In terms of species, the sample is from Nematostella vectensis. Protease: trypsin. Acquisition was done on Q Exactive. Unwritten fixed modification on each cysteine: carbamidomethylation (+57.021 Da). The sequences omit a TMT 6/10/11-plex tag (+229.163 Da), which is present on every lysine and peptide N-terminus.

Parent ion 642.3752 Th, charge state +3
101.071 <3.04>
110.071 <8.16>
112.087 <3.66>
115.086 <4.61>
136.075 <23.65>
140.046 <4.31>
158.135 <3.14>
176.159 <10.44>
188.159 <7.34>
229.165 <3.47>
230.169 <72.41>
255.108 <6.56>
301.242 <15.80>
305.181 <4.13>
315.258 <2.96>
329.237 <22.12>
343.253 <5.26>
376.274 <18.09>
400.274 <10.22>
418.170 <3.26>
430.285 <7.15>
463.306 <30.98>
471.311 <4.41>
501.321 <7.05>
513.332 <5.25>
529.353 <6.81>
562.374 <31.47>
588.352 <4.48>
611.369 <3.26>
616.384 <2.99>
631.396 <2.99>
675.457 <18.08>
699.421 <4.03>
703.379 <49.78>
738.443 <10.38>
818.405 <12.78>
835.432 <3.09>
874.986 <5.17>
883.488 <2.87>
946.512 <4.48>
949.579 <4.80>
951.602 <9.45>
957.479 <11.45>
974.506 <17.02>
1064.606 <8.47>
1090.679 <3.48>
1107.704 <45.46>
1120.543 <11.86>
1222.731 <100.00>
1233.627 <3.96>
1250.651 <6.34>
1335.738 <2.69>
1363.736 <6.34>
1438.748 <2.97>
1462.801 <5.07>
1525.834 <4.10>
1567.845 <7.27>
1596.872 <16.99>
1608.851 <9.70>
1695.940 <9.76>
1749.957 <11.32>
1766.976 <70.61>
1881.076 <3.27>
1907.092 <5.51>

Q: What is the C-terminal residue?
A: Residue: lysine (K).

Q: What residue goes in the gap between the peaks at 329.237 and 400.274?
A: The separation is 71.037, consistent with alanine (A) at residue mass 71.037.

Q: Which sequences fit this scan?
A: VATSDDRYLIVSK
ID confidence: 99%

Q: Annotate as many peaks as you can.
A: 1222.731 = y8, 230.169 = tag ion, 703.379 = b5, 1107.704 = y7, 562.374 = y3, 463.306 = y2, 136.075 = imm Y, 329.237 = b1, 376.274 = y1, 675.457 = y4, 974.506 = b7, 1596.872 = y12, 301.242 = a1, 818.405 = b6, 1120.543 = b8-NH3, 957.479 = b7-NH3, 400.274 = b2, 951.602 = y6, 501.321 = b3, 1250.651 = b9, 1363.736 = b10, 1462.801 = b11, 588.352 = b4, 946.512 = a7, 1525.834 = y11, 1233.627 = b9-NH3, 112.087 = imm R-NH3, 1090.679 = y7-NH3, 1335.738 = a10

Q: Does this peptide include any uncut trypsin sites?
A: 1 missed, following R7.